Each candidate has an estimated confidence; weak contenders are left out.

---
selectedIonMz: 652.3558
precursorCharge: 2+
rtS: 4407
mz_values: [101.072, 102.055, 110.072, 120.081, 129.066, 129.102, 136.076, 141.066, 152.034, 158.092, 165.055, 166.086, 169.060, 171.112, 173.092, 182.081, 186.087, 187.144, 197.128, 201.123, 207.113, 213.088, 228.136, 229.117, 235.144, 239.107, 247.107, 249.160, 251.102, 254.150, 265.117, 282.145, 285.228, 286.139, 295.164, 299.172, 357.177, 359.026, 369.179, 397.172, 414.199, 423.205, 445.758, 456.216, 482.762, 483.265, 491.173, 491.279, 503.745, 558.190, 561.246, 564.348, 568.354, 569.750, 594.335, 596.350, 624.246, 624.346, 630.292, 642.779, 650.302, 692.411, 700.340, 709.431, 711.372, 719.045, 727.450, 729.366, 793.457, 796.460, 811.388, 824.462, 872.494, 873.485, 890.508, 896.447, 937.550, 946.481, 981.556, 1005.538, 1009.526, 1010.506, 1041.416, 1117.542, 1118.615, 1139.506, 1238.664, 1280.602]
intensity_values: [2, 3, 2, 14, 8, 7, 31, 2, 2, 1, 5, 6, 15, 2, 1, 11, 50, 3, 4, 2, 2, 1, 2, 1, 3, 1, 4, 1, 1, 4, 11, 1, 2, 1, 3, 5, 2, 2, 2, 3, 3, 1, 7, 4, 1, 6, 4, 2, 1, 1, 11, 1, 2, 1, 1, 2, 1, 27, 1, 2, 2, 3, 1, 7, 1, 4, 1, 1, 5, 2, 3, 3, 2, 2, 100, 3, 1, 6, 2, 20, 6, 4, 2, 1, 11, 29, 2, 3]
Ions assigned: 182.081 y1 | 295.164 y2 | 564.348 y4 | 692.411 y5 | 793.457 y6 | 890.508 y7 | 445.758 y7(2+) | 1005.538 y8 | 1118.615 y9 | 186.087 b2 | 299.172 b3 | 414.199 b4 | 896.447 b8 | 1009.526 b9 | 872.494 y7-H2O | 873.485 y7-NH3 | 169.060 b2-NH3 | 282.145 b3-NH3 | 397.172 b4-NH3 | 158.092 a2 | 201.123 int. LD-CO | 213.088 int. DP | 229.117 int. LD | 357.177 int. QLD | 483.265 int. PTQR | 596.350 int. PTQRI | 709.431 int. PTQRIL | 101.072 imm. Q | 136.076 imm. Y
Possible identities: {"GQLDPTQRILY": "very high"}
Cleavages seen: 9 of 10
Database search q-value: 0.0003
Protein: Zinc finger protein 8 (ZNF8, P17098)
Precursor neutral mass: 1302.697 Da
Residues the ladder does not order: G1-Q2

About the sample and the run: The sample was taken from Homo sapiens. Data were acquired on peptides that had not been treated with a protease. Acquisition instrument: orbitrap.